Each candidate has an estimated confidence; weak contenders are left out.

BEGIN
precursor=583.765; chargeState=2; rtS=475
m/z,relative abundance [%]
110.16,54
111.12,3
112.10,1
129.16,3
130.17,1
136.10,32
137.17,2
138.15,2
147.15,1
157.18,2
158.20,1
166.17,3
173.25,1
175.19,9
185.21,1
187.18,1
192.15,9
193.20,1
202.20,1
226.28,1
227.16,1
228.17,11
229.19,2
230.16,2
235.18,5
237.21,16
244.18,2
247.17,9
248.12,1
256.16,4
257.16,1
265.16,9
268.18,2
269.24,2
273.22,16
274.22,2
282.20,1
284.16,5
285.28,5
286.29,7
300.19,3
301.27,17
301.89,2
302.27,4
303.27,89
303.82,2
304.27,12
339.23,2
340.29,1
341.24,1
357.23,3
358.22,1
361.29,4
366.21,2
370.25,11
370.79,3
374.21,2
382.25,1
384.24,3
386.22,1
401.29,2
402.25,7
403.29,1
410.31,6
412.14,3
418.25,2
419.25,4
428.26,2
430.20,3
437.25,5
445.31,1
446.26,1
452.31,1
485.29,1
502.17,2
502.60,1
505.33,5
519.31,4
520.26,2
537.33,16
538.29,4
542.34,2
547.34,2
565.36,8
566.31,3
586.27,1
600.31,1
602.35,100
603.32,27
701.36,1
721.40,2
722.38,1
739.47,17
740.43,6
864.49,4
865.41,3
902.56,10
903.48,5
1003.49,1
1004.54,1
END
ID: YTYHPSDQR (0.99)
Observed mass: 1165.515 Da
Residues whose order the peaks leave open: Y1-T2, S6-D7
Peak assignments: [(110.16, "immonium H"), (175.19, "y1"), (237.21, "a2"), (247.17, "b2-H2O"), (265.16, "b2"), (285.28, "y2-H2O"), (286.29, "y2-NH3"), (303.27, "y2"), (370.25, "y6 2+"), (410.31, "b3-H2O"), (428.26, "b3"), (505.33, "y4"), (537.33, "a4"), (565.36, "b4"), (566.31, "b4 isotope"), (602.35, "y5"), (603.32, "y5 isotope"), (739.47, "y6"), (740.43, "y6 isotope"), (864.49, "b7"), (902.56, "y7"), (903.48, "y7 isotope")]

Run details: organism=Apis mellifera. Hemolymph hemocytes pelleted, washed with EDTA-DPBS or EDTA-ABC, cell-surface shaving with trypsin 1 h at 37°C, supernatant further digested 16 h, Omix tip cleanup; nano LC (uPAC column) on Orbitrap Exploris 240, 60 min DDA shotgun. Protease used: trypsin. Acquisition details: instrument Orbitrap Exploris 240, fragmentation HCD. MS2 resolution: low (0.5 m/z tolerance).